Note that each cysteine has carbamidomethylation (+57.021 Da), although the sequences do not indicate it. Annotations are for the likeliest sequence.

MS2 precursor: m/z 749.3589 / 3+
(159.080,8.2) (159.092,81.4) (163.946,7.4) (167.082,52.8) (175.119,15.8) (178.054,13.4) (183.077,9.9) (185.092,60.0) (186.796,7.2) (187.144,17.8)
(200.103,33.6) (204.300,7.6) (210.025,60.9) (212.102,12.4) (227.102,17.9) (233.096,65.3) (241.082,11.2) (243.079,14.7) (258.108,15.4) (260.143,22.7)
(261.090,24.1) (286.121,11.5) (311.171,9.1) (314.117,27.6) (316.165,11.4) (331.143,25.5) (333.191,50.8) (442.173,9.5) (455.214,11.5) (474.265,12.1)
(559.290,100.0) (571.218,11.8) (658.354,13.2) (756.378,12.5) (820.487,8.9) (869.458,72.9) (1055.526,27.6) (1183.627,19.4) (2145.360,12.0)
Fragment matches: 333.191 [y2]; 559.290 [y4]; 658.354 [y5]; 869.458 [y7]; 1055.526 [y8]; 1183.627 [y9]; 261.090 [b2]; 316.165 [y2-NH3]; 756.378 [y12-NH3++]; 243.079 [b2-H2O]; 314.117 [b3-H2O]; 442.173 [b4-H2O]; 571.218 [b5-H2O]; 233.096 [a2]; 200.103 [AQ internal]; 212.102 [PN internal]; 227.102 [PE internal]; 258.108 [QE internal]; 260.143 [MK internal]; 311.171 [PNV internal]; 331.143 [MAQ internal]; 159.092 [imm W]
Candidates, best first:
  EMAQEETLMKWPNVPEWK: high
PTMs: none
Formula: C101H152N24O30S2
Error: +0.0 ppm
Backbone bonds with an ion: 7 of 17
Protein match: Large ribosomal subunit protein uL29m (LtaPh_0402500, A0A640K7U3)
Taxon: Leishmania tarentolae
Measured neutral mass: 2245.055 Da

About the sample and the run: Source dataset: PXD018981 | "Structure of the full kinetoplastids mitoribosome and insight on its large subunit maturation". Species in the dataset: Leishmania tarentolae and Trypanosoma cruzi cruzi. Proteins precipitated in cold ammonium acetate/methanol, digested with trypsin, analysed by nanoLC-MS/MS on a Q Exactive Plus with EASY-nanoLC 1000, label-free. Enzyme: trypsin.